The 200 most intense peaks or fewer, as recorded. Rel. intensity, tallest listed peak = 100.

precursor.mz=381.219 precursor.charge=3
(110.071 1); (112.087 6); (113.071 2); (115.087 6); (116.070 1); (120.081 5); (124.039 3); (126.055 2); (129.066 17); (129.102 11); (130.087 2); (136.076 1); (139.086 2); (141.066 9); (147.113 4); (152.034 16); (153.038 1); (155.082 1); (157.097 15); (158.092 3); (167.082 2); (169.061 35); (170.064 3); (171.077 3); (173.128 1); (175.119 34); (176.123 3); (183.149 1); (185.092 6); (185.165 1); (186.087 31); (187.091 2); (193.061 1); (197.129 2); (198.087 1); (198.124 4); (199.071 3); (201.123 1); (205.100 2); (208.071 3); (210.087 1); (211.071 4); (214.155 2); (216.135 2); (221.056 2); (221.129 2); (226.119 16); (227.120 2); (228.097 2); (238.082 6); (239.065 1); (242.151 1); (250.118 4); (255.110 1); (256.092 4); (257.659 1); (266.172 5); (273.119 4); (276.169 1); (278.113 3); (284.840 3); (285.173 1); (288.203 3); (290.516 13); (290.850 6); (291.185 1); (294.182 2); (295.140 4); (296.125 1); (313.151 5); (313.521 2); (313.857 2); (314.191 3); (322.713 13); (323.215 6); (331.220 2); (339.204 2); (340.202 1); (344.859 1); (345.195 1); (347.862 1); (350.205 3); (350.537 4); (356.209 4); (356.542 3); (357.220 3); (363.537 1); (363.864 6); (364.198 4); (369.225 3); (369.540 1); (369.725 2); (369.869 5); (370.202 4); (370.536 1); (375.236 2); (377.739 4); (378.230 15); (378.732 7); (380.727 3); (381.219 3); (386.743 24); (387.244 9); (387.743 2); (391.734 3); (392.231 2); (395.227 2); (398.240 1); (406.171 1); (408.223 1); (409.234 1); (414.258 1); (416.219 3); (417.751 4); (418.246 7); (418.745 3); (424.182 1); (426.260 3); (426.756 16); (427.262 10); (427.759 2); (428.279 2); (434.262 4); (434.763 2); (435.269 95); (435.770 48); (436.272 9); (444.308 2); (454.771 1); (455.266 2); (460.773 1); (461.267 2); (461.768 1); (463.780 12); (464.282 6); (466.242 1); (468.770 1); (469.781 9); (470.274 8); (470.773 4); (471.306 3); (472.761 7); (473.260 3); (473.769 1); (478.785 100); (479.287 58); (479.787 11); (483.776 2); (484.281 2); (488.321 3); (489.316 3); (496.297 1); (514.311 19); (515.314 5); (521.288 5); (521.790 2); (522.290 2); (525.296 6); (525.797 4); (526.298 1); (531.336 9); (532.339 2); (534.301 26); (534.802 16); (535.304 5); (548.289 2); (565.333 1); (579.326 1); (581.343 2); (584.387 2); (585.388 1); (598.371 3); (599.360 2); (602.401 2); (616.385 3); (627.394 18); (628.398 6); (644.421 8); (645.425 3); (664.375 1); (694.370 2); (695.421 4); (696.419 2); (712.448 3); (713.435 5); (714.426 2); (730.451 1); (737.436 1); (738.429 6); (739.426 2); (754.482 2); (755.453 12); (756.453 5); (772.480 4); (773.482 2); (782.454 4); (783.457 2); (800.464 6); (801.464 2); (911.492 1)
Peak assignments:
- 175.119: y1
- 331.220: y2
- 444.308: y3
- 531.336: y4
- 266.172: y4++
- 644.421: y5
- 322.713: y5++
- 772.480: y6
- 386.743: y6++
- 435.269: y7++
- 290.516: y7+++
- 478.785: y8++
- 186.087: b2
- 273.119: b3
- 314.191: y2-NH3
- 514.311: y4-NH3
- 257.659: y4-NH3++
- 627.394: y5-NH3
- 755.453: y6-NH3
- 377.739: y6-H2O++
- 378.230: y6-NH3++
- 426.260: y7-H2O++
- 426.756: y7-NH3++
- 469.781: y8-H2O++
- 470.274: y8-NH3++
- 534.301: y9-NH3++
- 169.061: b2-NH3
- 255.110: b3-H2O
- 256.092: b3-NH3
- 158.092: a2
- 381.219: precursor+++
- 157.097: internal-SP-CO
- 167.082: internal-SP-H2O
- 173.128: internal-LS-CO
- 185.092: internal-SP
- 198.124: internal-PQ-CO
- 201.123: internal-LS
- 214.155: internal-QL-CO
- 226.119: internal-PQ
- 242.151: internal-QL
- 295.140: internal-QSP-H2O
- 313.151: internal-QSP
- 339.204: internal-PQL
- 695.421: internal-PQLSLR
- 112.087: imm(R-NH3)
- 170.064: b2-NH3 iso1
- 176.123: y1 iso1
- 187.091: b2 iso1
- 227.120: internal-PQ iso1
- 290.850: y7+++ iso1
- 291.185: y7+++ iso2
- 323.215: y5++ iso1
- 378.732: y6-NH3++ iso1
- 387.244: y6++ iso1
- 387.743: y6++ iso2
- 427.262: y7-NH3++ iso1
- 427.759: y7-NH3++ iso2
- 435.770: y7++ iso1
- 436.272: y7++ iso2
- 470.773: y8-NH3++ iso1
- 479.287: y8++ iso1
- 479.787: y8++ iso2
- 515.314: y4-NH3 iso1
- 532.339: y4 iso1
- 534.802: y9-NH3++ iso1
- 535.304: y9-NH3++ iso2
- 628.398: y5-NH3 iso1
- 645.425: y5 iso1
- 696.419: internal-PQLSLR iso1
- 756.453: y6-NH3 iso1
- 773.482: y6 iso1
Possible identities:
#1 GQSPQLSLRR	0.99
Mods: none; Monoisotopic mass: 1140.6364 Da; Explained intensity: 69%; Bond coverage: 8 of 9; Order not fixed by the main ion series: G1-Q2

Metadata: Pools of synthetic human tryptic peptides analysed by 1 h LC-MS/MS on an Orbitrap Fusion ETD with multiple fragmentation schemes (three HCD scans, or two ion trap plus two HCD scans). Sample conditions: run type: standard. The method of fragmentation was HCD. Source: synthetic peptides.